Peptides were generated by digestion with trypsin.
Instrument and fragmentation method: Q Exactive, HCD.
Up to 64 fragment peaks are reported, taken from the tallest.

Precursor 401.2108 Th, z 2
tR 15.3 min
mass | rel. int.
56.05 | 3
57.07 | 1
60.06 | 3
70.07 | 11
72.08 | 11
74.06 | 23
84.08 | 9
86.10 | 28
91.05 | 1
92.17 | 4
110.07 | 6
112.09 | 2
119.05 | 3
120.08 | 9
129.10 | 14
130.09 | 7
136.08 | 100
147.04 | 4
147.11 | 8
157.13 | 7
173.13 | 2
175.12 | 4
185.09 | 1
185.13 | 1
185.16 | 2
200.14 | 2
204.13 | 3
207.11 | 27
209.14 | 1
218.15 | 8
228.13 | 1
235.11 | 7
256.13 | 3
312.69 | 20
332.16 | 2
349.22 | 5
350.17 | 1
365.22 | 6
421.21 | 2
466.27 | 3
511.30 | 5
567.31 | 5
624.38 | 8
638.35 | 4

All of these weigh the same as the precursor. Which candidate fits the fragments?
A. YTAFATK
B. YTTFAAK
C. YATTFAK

The peptide is YATTFAK (C). Matched b and y fragment ions: 3 for A, 3 for B and 7 for C.

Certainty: 99%
Annotated peaks:
y1 147.11
y2 218.15
y3 365.22
y4 466.27
y5 567.31
y6 638.35
b2 235.11
y1-H2O 129.10
y1-NH3 130.09
y2-H2O 200.14
a2 207.11
int(TTF-H2O) 332.16
int(TTF) 350.17
int(ATTF) 421.21
imm. T 74.06
imm. K-NH3 84.08
imm. F 120.08
imm. Y 136.08